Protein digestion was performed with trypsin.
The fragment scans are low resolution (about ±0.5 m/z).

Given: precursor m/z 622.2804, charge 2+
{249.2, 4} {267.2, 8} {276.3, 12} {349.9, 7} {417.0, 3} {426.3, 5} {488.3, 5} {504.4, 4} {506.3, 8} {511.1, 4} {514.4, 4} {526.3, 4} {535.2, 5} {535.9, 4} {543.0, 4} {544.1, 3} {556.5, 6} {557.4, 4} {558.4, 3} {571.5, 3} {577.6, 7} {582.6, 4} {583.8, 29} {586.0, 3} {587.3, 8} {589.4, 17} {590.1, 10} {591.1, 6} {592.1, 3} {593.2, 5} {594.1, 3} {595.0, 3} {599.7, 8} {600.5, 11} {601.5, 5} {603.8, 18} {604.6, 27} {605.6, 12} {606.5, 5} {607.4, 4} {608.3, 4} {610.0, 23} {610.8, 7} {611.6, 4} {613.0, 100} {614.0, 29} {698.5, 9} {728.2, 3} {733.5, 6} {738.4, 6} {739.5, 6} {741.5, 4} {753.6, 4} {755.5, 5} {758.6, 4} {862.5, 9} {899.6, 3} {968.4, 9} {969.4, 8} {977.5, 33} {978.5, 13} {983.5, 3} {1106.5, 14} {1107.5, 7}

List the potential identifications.
HEDEITNETR
How sure: confident, 98%

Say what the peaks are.
276.3 y2 +TR
733.5 y6
862.5 y7 +E
977.5 y8 +D
1106.5 y9 +E
267.2 b2 +HE
968.4 b8
249.2 b2-H2O
613.0 prec-H2O++
978.5 y8 isotope
1107.5 y9 isotope

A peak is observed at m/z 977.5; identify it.
Assignment for m/z 977.5: y8, i.e. the last 8 residues (DEITNETR), charge 1+.